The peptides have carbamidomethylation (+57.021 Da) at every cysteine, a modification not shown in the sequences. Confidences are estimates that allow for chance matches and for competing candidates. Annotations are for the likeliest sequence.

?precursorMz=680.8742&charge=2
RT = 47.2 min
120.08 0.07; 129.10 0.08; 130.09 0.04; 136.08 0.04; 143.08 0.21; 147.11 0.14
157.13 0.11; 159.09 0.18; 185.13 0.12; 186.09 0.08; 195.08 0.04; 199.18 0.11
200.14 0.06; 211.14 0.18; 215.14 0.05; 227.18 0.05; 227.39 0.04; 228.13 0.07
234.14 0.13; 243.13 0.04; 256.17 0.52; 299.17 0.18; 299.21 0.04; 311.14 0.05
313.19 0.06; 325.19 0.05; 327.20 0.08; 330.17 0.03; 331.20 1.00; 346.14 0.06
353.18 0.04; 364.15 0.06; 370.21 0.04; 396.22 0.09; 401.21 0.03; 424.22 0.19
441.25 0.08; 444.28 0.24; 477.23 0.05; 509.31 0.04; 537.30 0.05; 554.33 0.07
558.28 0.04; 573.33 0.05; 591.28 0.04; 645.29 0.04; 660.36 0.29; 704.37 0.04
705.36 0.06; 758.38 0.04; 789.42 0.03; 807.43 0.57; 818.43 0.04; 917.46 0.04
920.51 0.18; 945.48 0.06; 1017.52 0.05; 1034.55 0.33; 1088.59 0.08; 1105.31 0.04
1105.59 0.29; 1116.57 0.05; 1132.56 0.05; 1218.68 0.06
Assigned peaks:
120.08 → Imm-F
129.10 → y1-H2O
130.09 → y1-NH3
143.08 → b2
147.11 → y1
157.13 → int AL-CO
185.13 → int AL
186.09 → int AN
200.14 → int NI-CO
211.14 → int LP
215.14 → int EL-CO
228.13 → int NI
234.14 → y2
243.13 → int EL
256.17 → b3
299.17 → int LAN
299.21 → a4
313.19 → y3-H2O
327.20 → b4
330.17 → int SEL
331.20 → y3
346.14 → int FSE-H2O
364.15 → int FSE
370.21 → int ALAN
424.22 → b5-NH3
441.25 → b5
444.28 → y4
477.23 → int IFSE
537.30 → b6-NH3
554.33 → b6
573.33 → y5
660.36 → y6
789.42 → y7-H2O
807.43 → y7
920.51 → y8
1017.52 → y9-NH3
1034.55 → y9
1105.59 → y10
1218.68 → y11
Peptide matches: {"AALANIFSELPSK": "50%", "AALANLFSELPSK": "50%"}
Leucine and isoleucine cannot be told apart here.
Precursor neutral mass: 1359.734 Da

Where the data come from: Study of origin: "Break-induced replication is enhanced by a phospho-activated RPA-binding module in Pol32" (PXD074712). Organisms in this study: Escherichia coli and Saccharomyces cerevisiae. The sample: material: recombinant Trx-Pol32 RBM (aa 248-264) fusion protein expressed in E. coli; treatment: in vitro kinase reaction with TAP-tagged Cka2. Enzymatic digestion was performed using trypsin. MS2 spectra: HCD, acquired on Orbitrap Exploris 480.